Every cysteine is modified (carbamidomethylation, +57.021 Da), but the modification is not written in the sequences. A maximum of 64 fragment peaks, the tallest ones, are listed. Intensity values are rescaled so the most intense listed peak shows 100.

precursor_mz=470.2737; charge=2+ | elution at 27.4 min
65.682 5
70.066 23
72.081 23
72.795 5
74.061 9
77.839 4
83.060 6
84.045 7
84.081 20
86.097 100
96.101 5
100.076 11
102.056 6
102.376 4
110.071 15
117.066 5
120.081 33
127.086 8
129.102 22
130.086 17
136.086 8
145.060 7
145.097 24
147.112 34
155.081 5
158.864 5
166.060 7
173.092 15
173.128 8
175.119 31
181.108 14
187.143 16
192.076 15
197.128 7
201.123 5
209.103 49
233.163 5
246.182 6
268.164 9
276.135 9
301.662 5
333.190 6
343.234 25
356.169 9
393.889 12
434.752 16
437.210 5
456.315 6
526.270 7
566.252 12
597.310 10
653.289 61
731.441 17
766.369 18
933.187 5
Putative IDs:
* AHFQLPVK (prob. 99%)
Calculated mass: 938.5338 Da
Matched intensity: 56%
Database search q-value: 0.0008
Organism: Aspergillus brasiliensis
Peak annotations: 147.112 = y1, 246.182 = y2, 343.234 = y3, 456.315 = y4, 731.441 = y6, 434.752 = y7 2+, 209.103 = b2, 356.169 = b3, 597.310 = b5, 129.102 = y1-H2O, 130.086 = y1-NH3, 181.108 = a2, 197.128 = internal PV, 276.135 = internal FQ, 70.066 = imm(P), 72.081 = imm(V), 84.045 = imm(Q-NH3), 84.081 = imm(K-NH3), 86.097 = imm(L/I), 110.071 = imm(H), 120.081 = imm(F)
Likely also present: ATISEFDR/2 at m/z 469.73, with 173.092 = b2, 175.119 = y1, 437.210 = y3, 566.252 = y4, 653.289 = y5, 766.369 = y6

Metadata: The origin of the sample is Aspergillus brasiliensis CBS 101740. Sample conditions: strain: CBS 101740; material: conidia; treatment: untreated control; dose: 0 J/cm2. Proteolysis was carried out with trypsin. Measured on Q Exactive HF.